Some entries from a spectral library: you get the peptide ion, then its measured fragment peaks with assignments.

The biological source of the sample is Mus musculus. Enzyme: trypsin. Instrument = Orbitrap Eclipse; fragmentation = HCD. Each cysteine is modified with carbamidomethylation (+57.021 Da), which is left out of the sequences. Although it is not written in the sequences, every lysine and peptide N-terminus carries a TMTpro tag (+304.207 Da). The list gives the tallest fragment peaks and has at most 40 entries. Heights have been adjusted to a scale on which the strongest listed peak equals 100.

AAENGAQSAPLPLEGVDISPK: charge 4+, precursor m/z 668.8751
1104.560 [15%] b9
1019.606 [8%] y7
1011.482 [16%]
946.960 [10%]
946.487 [9%] b7
873.426 [20%]
872.926 [10%]
863.516 [18%] y5
837.908 [26%]
837.407 [12%]
821.440 [10%]
818.433 [50%] b6
790.438 [9%] a6
748.489 [10%] y4
747.396 [40%] b5
690.374 [14%] b4
689.416 [8%]
679.897 [10%] y10^2
651.437 [12%]
635.405 [45%] y3
611.304 [26%] PLEGVD internal
576.332 [31%] b3
574.389 [9%]
548.373 [100%] y2
538.352 [41%]
508.260 [21%]
496.277 [8%] PLEGV internal
475.320 [12%]
451.320 [51%] y1
447.289 [26%] b2
397.209 [12%] PLEG internal
376.252 [15%] b1
374.202 [41%]
345.691 [15%]
340.187 [20%] PLE internal
274.690 [26%] y2^2
211.144 [18%] PL internal
198.087 [16%]
183.149 [21%] PL-28 internal
120.081 [12%]
Posterior probability: 99%